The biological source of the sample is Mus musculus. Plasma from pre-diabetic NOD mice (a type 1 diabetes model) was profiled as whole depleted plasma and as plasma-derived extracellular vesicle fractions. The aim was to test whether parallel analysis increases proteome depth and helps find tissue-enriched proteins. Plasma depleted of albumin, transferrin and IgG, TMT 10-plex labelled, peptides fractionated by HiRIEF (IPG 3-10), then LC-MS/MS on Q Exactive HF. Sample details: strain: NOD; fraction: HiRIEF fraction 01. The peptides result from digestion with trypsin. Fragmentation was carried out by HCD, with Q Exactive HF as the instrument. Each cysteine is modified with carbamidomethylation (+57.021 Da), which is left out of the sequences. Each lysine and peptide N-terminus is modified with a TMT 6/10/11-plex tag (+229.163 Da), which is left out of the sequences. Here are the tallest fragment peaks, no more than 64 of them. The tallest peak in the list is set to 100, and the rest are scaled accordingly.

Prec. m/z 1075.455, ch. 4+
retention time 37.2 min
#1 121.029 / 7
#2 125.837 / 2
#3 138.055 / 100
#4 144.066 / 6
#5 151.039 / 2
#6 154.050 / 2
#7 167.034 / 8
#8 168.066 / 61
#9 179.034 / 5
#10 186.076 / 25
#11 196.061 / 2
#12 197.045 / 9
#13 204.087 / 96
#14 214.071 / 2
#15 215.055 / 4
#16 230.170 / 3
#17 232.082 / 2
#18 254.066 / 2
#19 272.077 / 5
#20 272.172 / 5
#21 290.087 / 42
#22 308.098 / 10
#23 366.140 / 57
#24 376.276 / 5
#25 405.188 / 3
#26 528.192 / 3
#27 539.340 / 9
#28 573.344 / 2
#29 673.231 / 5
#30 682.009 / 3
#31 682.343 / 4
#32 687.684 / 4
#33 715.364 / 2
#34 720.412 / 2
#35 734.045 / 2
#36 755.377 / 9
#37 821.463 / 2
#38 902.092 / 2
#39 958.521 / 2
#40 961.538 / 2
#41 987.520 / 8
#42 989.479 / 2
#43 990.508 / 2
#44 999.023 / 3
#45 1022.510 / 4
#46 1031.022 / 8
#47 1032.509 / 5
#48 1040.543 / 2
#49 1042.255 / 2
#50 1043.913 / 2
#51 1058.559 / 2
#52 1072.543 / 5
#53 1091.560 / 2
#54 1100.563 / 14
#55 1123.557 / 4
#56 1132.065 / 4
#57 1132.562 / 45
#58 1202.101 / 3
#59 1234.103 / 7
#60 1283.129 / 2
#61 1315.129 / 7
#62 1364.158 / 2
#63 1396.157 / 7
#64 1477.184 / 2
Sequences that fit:
1. LTEFTHN(HexNAc4Hex5NeuGc2)STM(ox)DYK selected as M+1, very likely
Modifications: an N-glycan of composition HexNAc4Hex5NeuGc2 on N7 and oxidation on M10
Formula: C169[13C]8H279N25[15N]2O92S
Matched intensity: 79%
Bond coverage: 8 of 12
Protein match: Complement factor H (Cfh, P06909)
Protein's organism: Mus musculus
Precursor neutral mass: 4297.791 Da (M+1 peak)
Residues whose order the peaks leave open: L1-T2, S8-D11
Fragment matches: 376.276 y1+, 539.340 y2+, 989.479 y6+, 405.188 y11++++, 573.344 b3+, 720.412 b4+, 821.463 b5+, 958.521 b6+, 138.055 ox HexNAc fragment, 144.066 ox HexNAc fragment, 168.066 ox HexNAc-2H2O, 186.076 ox HexNAc-H2O, 204.087 ox HexNAc, 290.087 ox NeuGc-H2O, 308.098 ox NeuGc, 366.140 ox HexHexNAc, 528.192 ox Hex2HexNAc, 687.684 Y0+++, 755.377 Y1+++, 1031.022 Y0++, 1132.562 Y1++, 1234.103 Y2++, 1315.129 Y3++, 1396.157 Y4++, 1477.184 Y5++, 230.170 intact tag